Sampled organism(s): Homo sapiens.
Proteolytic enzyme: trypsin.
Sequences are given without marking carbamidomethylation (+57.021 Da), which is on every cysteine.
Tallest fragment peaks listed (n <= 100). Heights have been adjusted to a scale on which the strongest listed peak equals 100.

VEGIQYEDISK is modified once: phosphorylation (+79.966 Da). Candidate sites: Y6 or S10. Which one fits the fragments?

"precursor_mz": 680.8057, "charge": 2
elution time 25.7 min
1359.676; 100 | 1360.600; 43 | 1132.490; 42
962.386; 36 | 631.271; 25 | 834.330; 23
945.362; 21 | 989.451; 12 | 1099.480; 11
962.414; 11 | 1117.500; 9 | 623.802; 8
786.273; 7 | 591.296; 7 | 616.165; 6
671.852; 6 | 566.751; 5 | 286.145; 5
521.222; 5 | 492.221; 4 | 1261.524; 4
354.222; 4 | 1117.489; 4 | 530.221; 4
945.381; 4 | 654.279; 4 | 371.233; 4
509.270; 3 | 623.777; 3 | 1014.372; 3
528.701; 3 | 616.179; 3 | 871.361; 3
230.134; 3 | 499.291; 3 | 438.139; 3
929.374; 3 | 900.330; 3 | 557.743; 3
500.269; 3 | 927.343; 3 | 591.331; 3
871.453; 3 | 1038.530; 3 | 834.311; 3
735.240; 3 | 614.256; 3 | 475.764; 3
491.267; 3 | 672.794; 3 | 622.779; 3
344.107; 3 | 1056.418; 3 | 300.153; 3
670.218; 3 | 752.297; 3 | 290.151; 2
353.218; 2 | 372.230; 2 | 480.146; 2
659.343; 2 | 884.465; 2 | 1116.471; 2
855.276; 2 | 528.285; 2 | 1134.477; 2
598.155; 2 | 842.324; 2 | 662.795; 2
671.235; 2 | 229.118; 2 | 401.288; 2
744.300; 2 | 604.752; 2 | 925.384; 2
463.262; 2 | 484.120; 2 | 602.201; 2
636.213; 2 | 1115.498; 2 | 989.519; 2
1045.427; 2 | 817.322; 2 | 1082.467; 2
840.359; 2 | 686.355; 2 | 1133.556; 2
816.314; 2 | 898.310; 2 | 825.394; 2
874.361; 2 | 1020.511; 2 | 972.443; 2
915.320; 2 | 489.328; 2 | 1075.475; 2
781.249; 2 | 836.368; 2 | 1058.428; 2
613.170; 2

Localization to Y6 is in line with y5 at 591.296 and b8 at 1014.372; localization to S10 is not. site: Y6 | peptide: VEGIQY(ph)EDISK.

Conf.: 0.99
Fragment matches:
591.296,y5
834.330,y6
962.386,y7
1075.475,y8
1132.490,y9
566.751,y9²⁺
1261.524,y10
631.271,y10²⁺
229.118,b2
286.145,b3
1014.372,b8
816.314,y6-H2O
945.362,y7-NH3
1058.428,y8-NH3
557.743,y9-H2O²⁺
509.270,b5-H2O
752.297,b6-H2O
1360.600,parent
300.153,internal EGI
616.165,internal QY(ph)ED